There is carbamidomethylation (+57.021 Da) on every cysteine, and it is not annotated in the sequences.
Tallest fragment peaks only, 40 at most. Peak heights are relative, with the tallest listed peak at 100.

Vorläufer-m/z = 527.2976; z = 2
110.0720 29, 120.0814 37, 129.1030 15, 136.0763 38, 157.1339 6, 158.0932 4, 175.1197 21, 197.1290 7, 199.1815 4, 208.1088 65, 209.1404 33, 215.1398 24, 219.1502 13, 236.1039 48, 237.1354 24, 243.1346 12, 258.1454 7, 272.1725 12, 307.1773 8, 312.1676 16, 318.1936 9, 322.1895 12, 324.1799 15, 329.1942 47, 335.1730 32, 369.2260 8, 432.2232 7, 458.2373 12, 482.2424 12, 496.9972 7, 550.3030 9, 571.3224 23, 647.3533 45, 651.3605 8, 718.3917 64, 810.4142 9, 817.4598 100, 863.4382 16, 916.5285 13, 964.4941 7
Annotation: 175.1197 y1 +R, 329.1942 y3 +PG, 458.2373 y4 +E, 571.3224 y5 +L, 718.3917 y6 +F, 817.4598 y7 +V, 916.5285 y8 +V, 237.1354 b2 +HV, 158.0932 y1-NH3, 312.1676 y3-NH3, 318.1936 b3-H2O, 209.1404 a2, 215.1398 LE-CO internal, 243.1346 LE internal, 110.0720 imm. H, 120.0814 imm. F
Top hit: HVVFLEPGR
Posterior probability: 0.99
Modified residues: none | Share of listed intensity explained: 53% | From protein: Amphoterin-induced protein 3 (AMIGO3, Q86WK7) | Position in protein: 453-461 | Species: Homo sapiens | Residues whose order the peaks leave open: P7-G8

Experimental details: The origin of the sample is Homo sapiens. Digestion was done with trypsin. Peptides were fragmented with HCD.